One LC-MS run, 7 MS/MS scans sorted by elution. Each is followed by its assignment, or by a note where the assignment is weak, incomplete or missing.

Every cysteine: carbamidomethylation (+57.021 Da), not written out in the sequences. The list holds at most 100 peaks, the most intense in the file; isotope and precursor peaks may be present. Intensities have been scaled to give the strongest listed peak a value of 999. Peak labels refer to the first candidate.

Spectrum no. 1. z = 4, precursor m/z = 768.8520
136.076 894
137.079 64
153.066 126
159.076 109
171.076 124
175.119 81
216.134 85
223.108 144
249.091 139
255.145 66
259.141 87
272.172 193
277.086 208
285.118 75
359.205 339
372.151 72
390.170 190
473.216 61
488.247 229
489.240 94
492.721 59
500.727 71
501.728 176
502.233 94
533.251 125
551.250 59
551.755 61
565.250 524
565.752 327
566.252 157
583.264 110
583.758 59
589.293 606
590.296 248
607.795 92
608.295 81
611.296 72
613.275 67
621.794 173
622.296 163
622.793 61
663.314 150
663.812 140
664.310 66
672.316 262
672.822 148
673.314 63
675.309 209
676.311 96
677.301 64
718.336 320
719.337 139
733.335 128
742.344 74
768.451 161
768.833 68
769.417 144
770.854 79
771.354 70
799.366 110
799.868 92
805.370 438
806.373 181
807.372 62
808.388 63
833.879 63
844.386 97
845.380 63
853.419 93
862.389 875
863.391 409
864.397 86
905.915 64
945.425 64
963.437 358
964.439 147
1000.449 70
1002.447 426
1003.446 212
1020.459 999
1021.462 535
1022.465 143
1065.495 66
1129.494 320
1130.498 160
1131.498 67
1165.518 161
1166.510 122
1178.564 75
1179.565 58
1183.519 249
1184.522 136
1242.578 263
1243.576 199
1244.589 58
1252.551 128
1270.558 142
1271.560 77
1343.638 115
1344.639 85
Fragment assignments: 175.119 y1 +R, 272.172 y2 +P, 359.205 y3 +S, 488.247 y4 +E, 589.293 y5 +T, 718.336 y6 +E, 805.370 y7 +S, 862.389 y8 +G, 963.437 y9 +T, 1020.459 y10 +G, 1183.519 y11 +Y, 1270.558 y12 +S, 277.086 b2 +M(ox)E, 390.170 b3 +L, 675.309 b5 +ER, 1000.449 b9, 500.727 b9 2+, 1129.494 b10 +E, 565.250 b10 2+, 1242.578 b11 +I, 621.794 b11 2+, 1343.638 b12 +T, 672.316 b12 2+, 255.145 y2-NH3, 844.386 y8-H2O, 945.425 y9-H2O, 473.216 y9-H2O 2+, 1002.447 y10-H2O, 501.728 y10-H2O 2+, 1165.518 y11-H2O, 583.264 y11-H2O 2+, 1252.551 y12-H2O, 677.301 y13-H2O 2+, 1065.495 b10-CH4SO, 613.275 b11-NH3 2+, 663.314 b12-H2O 2+, 249.091 a2, 159.076 GT internal, 136.076 Y immonium, 137.079 Y immonium M+1, 502.233 y10-H2O 2+ M+1, 565.752 b10 2+ M+1, 566.252 b10 2+ M+2, 590.296 y5 M+1, 622.296 b11 2+ M+1, 622.793 b11 2+ M+2, 663.812 b12-H2O 2+ M+1, 664.310 b12-H2O 2+ M+2, 672.822 b12 2+ M+1, 676.311 b5 M+1, 719.337 y6 M+1, 806.373 y7 M+1, 807.372 y7 M+2, 863.391 y8 M+1, 864.397 y8 M+2, 964.439 y9 M+1, 1003.446 y10-H2O M+1, 1021.462 y10 M+1, 1022.465 y10 M+2, 1130.498 b10 M+1, 1131.498 b10 M+2, 1184.522 y11 M+1, 1243.576 b11 M+1, 1244.589 b11 M+2, 1271.560 y12 M+1, 1344.639 b12 M+1
Assignment: M(ox)ELERPGGNEITRGGSTSYGTGSETESPR at M+1, probability 0.90
Theoretical neutral mass: 3070.3898 Da; Intensity explained: 83%; Precursor neutral mass: 3071.379 Da (M+1 peak); Residues whose order the peaks leave open: M1-E2, E4-R5, P6-N9, R13-T17

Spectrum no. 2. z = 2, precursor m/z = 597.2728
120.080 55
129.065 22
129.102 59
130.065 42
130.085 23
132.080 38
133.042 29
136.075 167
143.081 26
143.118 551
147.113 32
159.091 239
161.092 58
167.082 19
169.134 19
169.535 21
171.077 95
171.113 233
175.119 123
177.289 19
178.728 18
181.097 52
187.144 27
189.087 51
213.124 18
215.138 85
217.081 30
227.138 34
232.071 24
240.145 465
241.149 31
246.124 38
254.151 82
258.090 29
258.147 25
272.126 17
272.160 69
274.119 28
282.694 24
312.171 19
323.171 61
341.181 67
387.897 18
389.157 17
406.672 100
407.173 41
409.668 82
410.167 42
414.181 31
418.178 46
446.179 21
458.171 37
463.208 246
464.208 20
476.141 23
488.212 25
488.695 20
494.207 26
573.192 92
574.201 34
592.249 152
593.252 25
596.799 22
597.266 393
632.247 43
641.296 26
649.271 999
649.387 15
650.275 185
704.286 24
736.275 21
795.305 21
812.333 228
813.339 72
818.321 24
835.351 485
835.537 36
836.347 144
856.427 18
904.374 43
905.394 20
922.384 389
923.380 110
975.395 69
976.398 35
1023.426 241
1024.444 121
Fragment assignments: 175.119 y1 +R, 463.208 y4 +GCA, 592.249 y5 +E, 649.271 y6 +G, 835.351 y7 +W, 418.178 y7 2+, 922.384 y8 +S, 1023.426 y9 +T, 171.113 b2 +GI, 272.160 b3 +T, 389.157 y3-NH3, 446.179 y4-NH3, 632.247 y6-NH3, 818.321 y7-NH3, 409.668 y7-NH3 2+, 904.374 y8-H2O, 254.151 b3-H2O, 341.181 b4-H2O, 143.118 a2, 161.092 TS-CO internal, 171.077 TS-H2O internal, 187.144 IT-CO internal, 189.087 TS internal, 215.138 IT internal, 246.124 SW-CO internal, 274.119 SW internal, 133.042 C(cam) immonium, 159.091 W immonium, 410.167 y7-NH3 2+ M+1, 464.208 y4 M+1, 593.252 y5 M+1, 650.275 y6 M+1, 836.347 y7 M+1, 923.380 y8 M+1
Assignment: GITSWGEGCAR, probability 0.99
Theoretical neutral mass: 1192.5295 Da; Intensity explained: 63%; Precursor neutral mass: 1192.531 Da; Residues whose order the peaks leave open: G1-I2, G8-A10

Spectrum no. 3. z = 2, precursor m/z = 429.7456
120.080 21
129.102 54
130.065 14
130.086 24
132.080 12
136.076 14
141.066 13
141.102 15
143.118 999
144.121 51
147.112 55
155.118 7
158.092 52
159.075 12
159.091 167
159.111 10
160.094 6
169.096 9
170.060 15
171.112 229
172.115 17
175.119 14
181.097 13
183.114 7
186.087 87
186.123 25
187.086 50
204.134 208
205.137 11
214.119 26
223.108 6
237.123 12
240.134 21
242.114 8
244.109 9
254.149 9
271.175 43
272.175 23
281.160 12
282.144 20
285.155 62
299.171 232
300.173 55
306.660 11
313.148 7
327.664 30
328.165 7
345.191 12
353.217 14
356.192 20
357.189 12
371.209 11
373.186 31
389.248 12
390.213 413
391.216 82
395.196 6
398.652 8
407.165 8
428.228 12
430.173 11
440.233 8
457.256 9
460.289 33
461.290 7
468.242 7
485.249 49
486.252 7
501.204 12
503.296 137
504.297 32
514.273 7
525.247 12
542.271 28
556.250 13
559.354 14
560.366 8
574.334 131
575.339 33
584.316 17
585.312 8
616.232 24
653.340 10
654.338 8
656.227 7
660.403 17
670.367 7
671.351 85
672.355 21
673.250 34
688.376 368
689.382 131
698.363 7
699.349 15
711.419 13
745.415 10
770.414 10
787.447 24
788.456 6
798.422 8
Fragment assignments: 147.112 y1 +K, 204.134 y2 +G, 390.213 y3 +W, 503.296 y4 +L, 574.334 y5 +A, 688.376 y6 +N, 787.447 y7 +V, 171.112 b2 +AV, 285.155 b3 +N, 356.192 b4 +A, 129.102 y1-H2O, 130.086 y1-NH3, 186.123 y2-H2O, 373.186 y3-NH3, 671.351 y6-NH3, 770.414 y7-NH3, 143.118 a2, 158.092 NA-CO internal, 186.087 NA internal, 214.119 VN internal, 244.109 WG internal, 272.175 LW-CO internal, 299.171 NAL internal, 300.173 LW internal, 357.189 LWG internal, 371.209 ALW internal, 428.228 ALWG internal, 485.249 NALW internal, 159.091 W immonium, 144.121 a2 M+1, 160.094 W immonium M+1, 172.115 b2 M+1, 205.137 y2 M+1, 391.216 y3 M+1, 486.252 NALW internal M+1, 504.297 y4 M+1, 575.339 y5 M+1, 672.355 y6-NH3 M+1, 689.382 y6 M+1, 788.456 y7 M+1
Assignment: AVNALWGK, probability 0.99
Theoretical neutral mass: 857.4759 Da; Intensity explained: 83%; Precursor neutral mass: 857.477 Da; Residues whose order the peaks leave open: none

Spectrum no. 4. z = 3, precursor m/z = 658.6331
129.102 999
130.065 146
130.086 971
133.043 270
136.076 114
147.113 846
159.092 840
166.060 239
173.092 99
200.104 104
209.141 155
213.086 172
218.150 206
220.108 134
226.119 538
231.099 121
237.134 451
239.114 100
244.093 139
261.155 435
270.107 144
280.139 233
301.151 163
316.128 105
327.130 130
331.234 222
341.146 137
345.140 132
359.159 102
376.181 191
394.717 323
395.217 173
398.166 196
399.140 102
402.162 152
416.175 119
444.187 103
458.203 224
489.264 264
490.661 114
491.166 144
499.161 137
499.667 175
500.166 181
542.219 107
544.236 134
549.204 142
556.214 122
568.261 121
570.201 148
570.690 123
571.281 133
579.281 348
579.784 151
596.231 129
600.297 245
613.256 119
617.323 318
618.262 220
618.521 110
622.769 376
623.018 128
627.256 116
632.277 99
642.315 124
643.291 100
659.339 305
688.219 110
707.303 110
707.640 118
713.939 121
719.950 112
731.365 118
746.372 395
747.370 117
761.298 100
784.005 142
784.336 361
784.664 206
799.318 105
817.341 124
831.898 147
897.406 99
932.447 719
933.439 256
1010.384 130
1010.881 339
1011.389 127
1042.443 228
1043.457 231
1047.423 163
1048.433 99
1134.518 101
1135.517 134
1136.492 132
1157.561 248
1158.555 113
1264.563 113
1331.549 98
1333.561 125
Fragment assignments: 147.113 y1 +K, 261.155 y2 +N, 376.181 y3 +N(deam), 489.264 y4 +L, 617.323 y5 +Q, 746.372 y6 +E, 932.447 y7 +W, 1157.561 y9 +PQ, 579.281 y9 2+, 244.093 b3 +GGE, 345.140 b4 +T, 416.175 b5 +A, 544.236 b6 +Q, 817.341 b9 +SAD, 1042.443 b11 +PQ, 129.102 y1-H2O, 130.086 y1-NH3, 359.159 y3-NH3, 600.297 y5-NH3, 327.130 b4-H2O, 398.166 b5-H2O, 613.256 b7-H2O, 799.318 b9-H2O, 301.151 TAQ internal, 341.146 DPQ internal, 402.162 QSAD internal, 444.187 QWE internal, 159.092 W immonium, 579.784 y9 2+ M+1, 747.370 y6 M+1, 1158.555 y9 M+1
Assignment: GGETAQSADPQWEQLN(deam)NK, probability 0.95; alternatively GGETAQSADPQWEQLNN(deam)K, probability 0.05
Theoretical neutral mass: 1972.8763 Da; Intensity explained: 45%; Precursor neutral mass: 1972.877 Da; Residues whose order the peaks leave open: G1-E3, S7-D9, P10-Q11

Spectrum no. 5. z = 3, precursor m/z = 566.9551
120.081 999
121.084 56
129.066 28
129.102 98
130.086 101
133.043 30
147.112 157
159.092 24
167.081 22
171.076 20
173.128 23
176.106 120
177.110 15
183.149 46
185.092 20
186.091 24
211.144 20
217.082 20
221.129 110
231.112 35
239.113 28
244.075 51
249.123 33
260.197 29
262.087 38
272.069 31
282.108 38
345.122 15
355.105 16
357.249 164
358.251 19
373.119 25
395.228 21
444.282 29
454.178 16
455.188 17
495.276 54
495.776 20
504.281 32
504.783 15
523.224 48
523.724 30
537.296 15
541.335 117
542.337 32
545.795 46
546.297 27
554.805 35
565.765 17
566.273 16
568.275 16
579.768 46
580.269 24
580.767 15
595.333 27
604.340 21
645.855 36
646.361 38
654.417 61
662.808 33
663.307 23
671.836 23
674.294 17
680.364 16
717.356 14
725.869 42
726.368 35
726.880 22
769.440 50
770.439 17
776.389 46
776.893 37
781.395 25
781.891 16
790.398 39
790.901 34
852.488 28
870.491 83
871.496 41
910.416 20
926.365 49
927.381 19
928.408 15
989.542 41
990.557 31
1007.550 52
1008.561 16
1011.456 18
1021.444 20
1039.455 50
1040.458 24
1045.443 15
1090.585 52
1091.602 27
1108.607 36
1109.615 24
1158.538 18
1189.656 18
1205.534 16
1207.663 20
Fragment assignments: 147.112 y1 +K, 260.197 y2 +L, 357.249 y3 +P, 444.282 y4 +S, 541.335 y5 +P, 654.417 y6 +L, 769.440 y7 +D, 870.491 y8 +T, 1007.550 y9 +H, 504.281 y9 2+, 1090.585 y10 +T(-h2o), 545.795 y10 2+, 1189.656 y11 +V, 595.333 y11 2+, 645.855 y12 2+ +T, 725.869 y13 2+ +C, 776.389 y14 2+ +T, 249.123 b2 +FT, 1045.443 b9, 523.224 b9 2+, 579.768 b10 2+ +L, 129.102 y1-H2O, 130.086 y1-NH3, 852.488 y8-H2O, 989.542 y9-H2O, 495.276 y9-H2O 2+, 717.356 y13-NH3 2+, 231.112 b2-H2O, 674.294 b6-H2O, 662.808 b12-H2O 2+, 221.129 a2, 167.081 PS-H2O internal, 183.149 LP-CO internal, 185.092 PS internal, 211.144 LP internal, 217.082 TD internal, 239.113 HT internal, 244.075 TC-H2O internal, 262.087 TC internal, 395.228 LPSP internal, 120.081 F immonium, 133.043 C(cam) immonium, 121.084 F immonium M+1, 358.251 y3 M+1, 495.776 y9-H2O 2+ M+1, 504.783 y9 2+ M+1, 523.724 b9 2+ M+1, 542.337 y5 M+1, 546.297 y10 2+ M+1, 580.269 b10 2+ M+1, 580.767 b10 2+ M+2, 646.361 y12 2+ M+1, 663.307 b12-H2O 2+ M+1, 726.368 y13 2+ M+1, 770.439 y7 M+1, 776.893 y14 2+ M+1, 871.496 y8 M+1, 1008.561 y9 M+1
Assignment: FTCTVT(-h2o)HTDLPSPLK, probability 0.55; alternatively FTCT(-h2o)VTHTDLPSPLK, probability 0.35
Precursor neutral mass: 1697.843 Da

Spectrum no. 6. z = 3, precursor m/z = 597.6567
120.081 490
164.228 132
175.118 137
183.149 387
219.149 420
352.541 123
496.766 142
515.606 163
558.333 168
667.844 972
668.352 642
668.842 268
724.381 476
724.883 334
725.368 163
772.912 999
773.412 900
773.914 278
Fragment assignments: 175.118 y1 +R, 558.333 y5, 496.766 y8 2+ +RYD, 667.844 y12 2+, 724.381 y13 2+ +I, 772.912 y14 2+ +P, 515.606 y14 3+, 219.149 a2, 120.081 F immonium, 724.883 y13 2+ M+1, 773.412 y14 2+ M+1, 773.914 y14 2+ M+2
Assignment: VFPIGIGDRYDAAQLR, probability 0.90
Theoretical neutral mass: 1789.9475 Da; Intensity explained: 76%; Precursor neutral mass: 1789.948 Da; Residues whose order the peaks leave open: V1-F2, G5-D8, R9-D11, A12-L15

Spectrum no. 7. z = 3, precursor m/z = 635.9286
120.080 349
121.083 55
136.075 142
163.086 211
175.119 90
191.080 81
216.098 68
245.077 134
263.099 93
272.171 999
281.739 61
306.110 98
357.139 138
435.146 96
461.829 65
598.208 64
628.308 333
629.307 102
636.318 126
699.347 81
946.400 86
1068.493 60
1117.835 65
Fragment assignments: 175.119 y1 +R, 272.171 y2 +P, 628.308 y6, 699.347 y7 +A, 946.400 y9 +SC, 191.080 b1 +(carb)-F, 306.110 b2 +D, 435.146 b3 +E, 598.208 b4 +Y, 163.086 a1, 216.098 SQ internal, 245.077 DE internal, 357.139 PGSD internal, 120.080 F immonium, 136.075 Y immonium, 121.083 F immonium M+1, 629.307 y6 M+1
Assignment: (carb)-FDEYFSQSCAPGSDPR, probability 0.90
Theoretical neutral mass: 1904.7635 Da; Intensity explained: 87%; Precursor neutral mass: 1904.764 Da; Residues whose order the peaks leave open: F5-Q7, S8-C9, P11-D14

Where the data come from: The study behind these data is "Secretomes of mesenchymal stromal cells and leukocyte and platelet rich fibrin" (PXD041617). The sample was sourced from Homo sapiens. Sample details: material: L-PRF conditioned medium; extract: conditioned medium, 3 kDa ultrafiltration. Cleavage enzyme: trypsin. Data were collected with HCD fragmentation on LTQ Orbitrap Elite.